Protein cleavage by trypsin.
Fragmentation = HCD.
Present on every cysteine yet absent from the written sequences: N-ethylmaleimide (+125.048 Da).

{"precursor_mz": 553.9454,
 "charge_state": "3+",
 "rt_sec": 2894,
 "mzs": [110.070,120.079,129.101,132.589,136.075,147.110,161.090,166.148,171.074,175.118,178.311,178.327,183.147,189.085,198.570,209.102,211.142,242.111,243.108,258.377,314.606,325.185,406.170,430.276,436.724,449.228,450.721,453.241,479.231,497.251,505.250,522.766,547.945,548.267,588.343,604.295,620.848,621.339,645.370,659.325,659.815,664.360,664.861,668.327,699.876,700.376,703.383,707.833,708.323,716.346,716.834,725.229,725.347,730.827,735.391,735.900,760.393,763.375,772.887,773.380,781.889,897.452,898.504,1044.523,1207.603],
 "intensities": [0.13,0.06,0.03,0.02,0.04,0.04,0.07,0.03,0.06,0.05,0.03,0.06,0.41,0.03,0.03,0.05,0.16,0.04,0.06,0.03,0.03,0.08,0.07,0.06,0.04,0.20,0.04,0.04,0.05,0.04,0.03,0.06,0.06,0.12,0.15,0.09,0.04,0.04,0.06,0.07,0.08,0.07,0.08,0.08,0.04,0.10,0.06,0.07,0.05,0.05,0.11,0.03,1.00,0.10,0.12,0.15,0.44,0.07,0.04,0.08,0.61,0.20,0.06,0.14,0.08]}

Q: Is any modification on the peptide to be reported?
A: No modifications to list.

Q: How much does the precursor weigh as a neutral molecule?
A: 1658.814 Da = 3 × (m/z − 1.00728).

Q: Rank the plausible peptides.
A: PLNQYFHGDGTLAAR (0.99)

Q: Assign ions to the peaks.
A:
ion	m/z
imm(H)	110.07
imm(F)	120.08
imm(Y)	136.08
y1	175.12
a2	183.15
b2	211.14
int. NQ	243.11
b3	325.19
int. NQY	406.17
y4	430.28
y9²⁺	449.23
b7²⁺	450.72
b4	453.24
b8²⁺	479.23
y10²⁺	522.77
precursor-H2O³⁺	547.95
precursor-NH3³⁺	548.27
y6	588.34
y11²⁺	604.30
y12-H2O²⁺	659.33
y12-NH3²⁺	659.82
y12²⁺	668.33
y7	703.38
b13²⁺	707.83
y13-H2O²⁺	716.35
y13-NH3²⁺	716.83
y13²⁺	725.35
y8	760.39
b6	763.38
y14-H2O²⁺	772.89
y14-NH3²⁺	773.38
y14²⁺	781.89
y9	897.45
y10	1044.52
y11	1207.60

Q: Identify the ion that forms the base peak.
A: The peak at m/z 725.347 is the ion y13²⁺, which here means the last 13 residues (NQYFHGDGTLAAR), charge 2+.

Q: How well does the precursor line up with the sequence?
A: m/z (calc) = 553.9461; error = -1.3 ppm.